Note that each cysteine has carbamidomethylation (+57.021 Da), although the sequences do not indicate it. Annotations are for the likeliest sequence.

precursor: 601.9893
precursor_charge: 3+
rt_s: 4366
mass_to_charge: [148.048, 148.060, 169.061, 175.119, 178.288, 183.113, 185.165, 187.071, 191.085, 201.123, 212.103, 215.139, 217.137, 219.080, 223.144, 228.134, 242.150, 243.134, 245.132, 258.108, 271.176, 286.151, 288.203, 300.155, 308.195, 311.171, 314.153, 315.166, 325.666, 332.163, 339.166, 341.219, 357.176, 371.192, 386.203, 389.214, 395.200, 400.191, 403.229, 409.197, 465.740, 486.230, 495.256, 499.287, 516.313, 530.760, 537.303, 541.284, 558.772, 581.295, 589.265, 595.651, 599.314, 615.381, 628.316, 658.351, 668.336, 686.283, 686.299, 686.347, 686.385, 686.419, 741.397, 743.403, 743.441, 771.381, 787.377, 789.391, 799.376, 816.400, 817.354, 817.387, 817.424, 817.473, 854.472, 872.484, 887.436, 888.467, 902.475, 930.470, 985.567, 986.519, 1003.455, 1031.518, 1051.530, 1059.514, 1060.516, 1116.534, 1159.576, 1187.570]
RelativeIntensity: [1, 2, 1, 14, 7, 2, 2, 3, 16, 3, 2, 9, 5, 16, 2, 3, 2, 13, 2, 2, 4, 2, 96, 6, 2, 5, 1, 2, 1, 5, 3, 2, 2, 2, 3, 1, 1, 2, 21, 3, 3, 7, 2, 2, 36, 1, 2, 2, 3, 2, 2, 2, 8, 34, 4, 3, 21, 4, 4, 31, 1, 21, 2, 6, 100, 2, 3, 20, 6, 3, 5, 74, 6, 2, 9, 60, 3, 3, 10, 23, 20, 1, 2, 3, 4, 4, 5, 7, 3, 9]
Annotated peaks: no assignments
Top candidate: no reliable match
Observed mass: 1802.946 Da

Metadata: The material is from Escherichia coli. Sample conditions: run type: fraction series; strain: K12; material: affinity pull-down eluate from cell lysate; genotype: SPA-tagged yacL; treatment: anti-FLAG pull-down, bait YacL; extract: sulfo-SDA crosslinked tryptic peptides, peptide size exclusion fraction; fraction: SEC fraction 09. Digestion enzyme: trypsin. These spectra were measured on Orbitrap Fusion Lumos.